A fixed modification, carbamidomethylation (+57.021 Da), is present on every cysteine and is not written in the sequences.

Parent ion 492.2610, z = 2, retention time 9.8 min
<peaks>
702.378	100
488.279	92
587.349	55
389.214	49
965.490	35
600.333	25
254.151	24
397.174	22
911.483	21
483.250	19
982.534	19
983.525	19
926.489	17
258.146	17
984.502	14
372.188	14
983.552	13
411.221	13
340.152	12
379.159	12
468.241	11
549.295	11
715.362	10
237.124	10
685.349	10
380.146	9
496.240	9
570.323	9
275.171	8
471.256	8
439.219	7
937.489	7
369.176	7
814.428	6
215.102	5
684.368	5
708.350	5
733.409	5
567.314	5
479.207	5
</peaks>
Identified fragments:
702.378 y6
488.279 y4
587.349 y5
389.214 y3
254.151 a3
397.174 b4
483.250 prec-H2O++
926.489 y8
258.146 y2-NH3
372.188 y3-NH3
340.152 internal Q[-17.0265]ID
379.159 b4-H2O
468.241 a5
685.349 y6-NH3
380.146 b4-NH3
496.240 b5
570.323 y5-NH3
275.171 y2
471.256 y4-NH3
439.219 internal Q[-17.0265]IDV
369.176 a4
215.102 internal DV
684.368 y6-H2O
479.207 b5-NH3
Top hit: GQ[-17.0265]IDVVNQK (confidence 0.70)
Measured neutral mass: 982.507 Da

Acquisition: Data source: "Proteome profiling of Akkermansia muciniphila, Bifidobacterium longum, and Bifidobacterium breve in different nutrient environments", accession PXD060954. This sample is of Akkermansia muciniphila ATCC BAA-835 origin. The peptides come from proteins digested with trypsin. Analysis was carried out on timsTOF Pro.